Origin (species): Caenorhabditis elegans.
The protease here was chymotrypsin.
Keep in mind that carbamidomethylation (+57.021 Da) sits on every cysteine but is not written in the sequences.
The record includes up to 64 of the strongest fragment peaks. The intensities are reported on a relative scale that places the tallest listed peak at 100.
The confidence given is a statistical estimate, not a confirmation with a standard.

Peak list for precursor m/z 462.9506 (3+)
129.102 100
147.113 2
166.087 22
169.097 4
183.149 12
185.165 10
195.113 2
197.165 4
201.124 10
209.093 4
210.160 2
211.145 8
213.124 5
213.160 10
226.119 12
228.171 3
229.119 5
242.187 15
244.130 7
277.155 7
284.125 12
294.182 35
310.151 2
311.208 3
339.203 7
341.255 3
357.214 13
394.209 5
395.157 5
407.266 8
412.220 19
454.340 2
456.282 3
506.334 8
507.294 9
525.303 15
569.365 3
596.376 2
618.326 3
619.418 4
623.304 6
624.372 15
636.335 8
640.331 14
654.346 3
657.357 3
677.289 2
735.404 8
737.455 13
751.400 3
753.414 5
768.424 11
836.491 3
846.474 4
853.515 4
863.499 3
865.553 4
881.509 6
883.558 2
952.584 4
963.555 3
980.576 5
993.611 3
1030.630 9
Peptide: KVEPADKIVIKF - 99%
Formula: C66H111N15O17
Intensity explained: 48%
Cleavages seen: 9 of 11
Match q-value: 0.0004
Species: Caenorhabditis elegans
Order not fixed by the main ion series: K1-V2, P4-A5
Labelled peaks:
129.102 100 ?
147.113 2 ?
166.087 22 y1
169.097 4 ?
183.149 12 ?
185.165 10 ?
195.113 2 ?
197.165 4 ?
201.124 10 ?
209.093 4 ?
210.160 2 b2-H2O
211.145 8 b2-NH3
213.124 5 ?
213.160 10 ?
226.119 12 ?
228.171 3 b2
229.119 5 ?
242.187 15 ?
244.130 7 ?
277.155 7 y2-NH3
284.125 12 int PAD
294.182 35 y2
310.151 2 ?
311.208 3 ?
339.203 7 b3-H2O
341.255 3 int KIV
357.214 13 b3
394.209 5 ?
395.157 5 ?
407.266 8 y3
412.220 19 int PADK
454.340 2 int KIVI
456.282 3 int DKIV
506.334 8 y4
507.294 9 b5-H2O
525.303 15 b5
569.365 3 ?
596.376 2 ?
618.326 3 ?
619.418 4 y5
623.304 6 b6-NH3
624.372 15 int PADKIV
636.335 8 ?
640.331 14 b6
654.346 3 ?
657.357 3 ?
677.289 2 ?
735.404 8 ?
737.455 13 ?
751.400 3 b7-NH3
753.414 5 ?
768.424 11 b7
836.491 3 ?
846.474 4 ?
853.515 4 a8
863.499 3 b8-H2O
865.553 4 ?
881.509 6 b8
883.558 2 ?
952.584 4 a9
963.555 3 b9-NH3
980.576 5 b9
993.611 3 ?
1030.630 9 y9